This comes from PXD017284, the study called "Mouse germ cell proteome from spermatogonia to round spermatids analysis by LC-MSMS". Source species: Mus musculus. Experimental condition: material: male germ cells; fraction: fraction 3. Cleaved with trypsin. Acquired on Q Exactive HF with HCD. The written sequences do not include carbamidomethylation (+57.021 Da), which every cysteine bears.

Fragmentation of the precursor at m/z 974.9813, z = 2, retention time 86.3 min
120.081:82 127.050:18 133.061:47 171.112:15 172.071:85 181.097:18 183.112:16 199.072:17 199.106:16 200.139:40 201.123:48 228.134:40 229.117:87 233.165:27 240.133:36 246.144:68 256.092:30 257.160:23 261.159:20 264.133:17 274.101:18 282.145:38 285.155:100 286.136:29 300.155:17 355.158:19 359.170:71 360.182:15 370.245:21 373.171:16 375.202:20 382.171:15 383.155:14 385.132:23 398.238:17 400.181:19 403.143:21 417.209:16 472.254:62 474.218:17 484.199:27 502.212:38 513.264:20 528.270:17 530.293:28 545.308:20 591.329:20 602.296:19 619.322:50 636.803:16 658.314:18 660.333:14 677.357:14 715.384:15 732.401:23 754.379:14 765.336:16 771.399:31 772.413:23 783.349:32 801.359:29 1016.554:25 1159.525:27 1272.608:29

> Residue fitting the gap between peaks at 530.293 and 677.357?
That is a gap of 147.064, so it matches phenylalanine (F) (residue mass 147.068).

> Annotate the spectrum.
120.081: Imm-F, 133.061: y1, 201.123: a2, 228.134: y2-18, 229.117: b2, 246.144: y2, 256.092: int(EGS-18), 274.101: int(EGS), 282.145: int(PTT-18), 285.155: int(IGN), 286.136: b3, 300.155: int(PTT), 355.158: b4-18, 359.170: int(PFN), 373.171: b4, 375.202: int(FNL), 398.238: int(IGNL), 400.181: y4-17, 403.143: int(EGSE), 417.209: y4, 472.254: int(PFNL), 474.218: a5, 484.199: b5-18, 502.212: b5, 513.264: y5-17, 530.293: y5, 619.322: int(PFNLF), 658.314: int(PTTPFN), 660.333: y6-17, 677.357: y6, 732.401: int(PFNLFI), 783.349: b8-18, 801.359: b8, 1159.525: b11, 1272.608: b12

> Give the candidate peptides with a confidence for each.
VEGSEPTTPFNLFIGNLN
Estimated probability: 0.99

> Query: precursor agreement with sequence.
With a calculated m/z of 974.9862, the error comes to -5.0 ppm.

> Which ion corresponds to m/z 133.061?
The peak at m/z 133.061 belongs to y1, i.e. the last residue (N), charge 1+.